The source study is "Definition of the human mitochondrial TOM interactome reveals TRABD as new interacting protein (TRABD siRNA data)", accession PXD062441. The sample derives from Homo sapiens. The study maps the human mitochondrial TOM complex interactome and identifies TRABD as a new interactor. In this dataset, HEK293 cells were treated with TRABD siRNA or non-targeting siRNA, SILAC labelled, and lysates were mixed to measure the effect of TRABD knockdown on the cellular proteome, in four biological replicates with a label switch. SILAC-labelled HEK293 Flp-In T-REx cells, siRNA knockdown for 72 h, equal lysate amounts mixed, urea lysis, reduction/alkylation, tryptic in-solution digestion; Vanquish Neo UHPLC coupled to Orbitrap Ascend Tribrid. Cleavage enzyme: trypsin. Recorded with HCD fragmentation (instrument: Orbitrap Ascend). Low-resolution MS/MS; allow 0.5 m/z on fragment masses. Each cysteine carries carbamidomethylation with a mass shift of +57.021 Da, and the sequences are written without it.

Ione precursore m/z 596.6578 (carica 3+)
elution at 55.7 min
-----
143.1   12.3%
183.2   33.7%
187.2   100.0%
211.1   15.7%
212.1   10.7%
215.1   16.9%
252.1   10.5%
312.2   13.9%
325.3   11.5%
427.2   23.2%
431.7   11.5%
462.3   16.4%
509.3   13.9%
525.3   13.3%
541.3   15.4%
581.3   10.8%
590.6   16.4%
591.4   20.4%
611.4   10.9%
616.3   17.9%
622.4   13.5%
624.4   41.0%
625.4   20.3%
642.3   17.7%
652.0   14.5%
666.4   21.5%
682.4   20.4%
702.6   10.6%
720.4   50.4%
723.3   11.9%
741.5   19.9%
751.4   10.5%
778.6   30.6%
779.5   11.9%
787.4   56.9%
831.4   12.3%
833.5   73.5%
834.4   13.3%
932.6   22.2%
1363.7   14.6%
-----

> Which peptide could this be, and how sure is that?
TIPLTDNTVIEEHLGK[+8.0142] (confidence 99%)

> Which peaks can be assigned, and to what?
325.3 y3, 462.3 y4, 591.4 y5, 720.4 y6, 833.5 y7, 932.6 y8, 1363.7 y12, 682.4 y12^2, 787.4 y14^2, 215.1 b2, 312.2 b3, 778.6 y14-H2O^2, 723.3 b13-H2O^2, 187.2 a2, 834.4 y7+i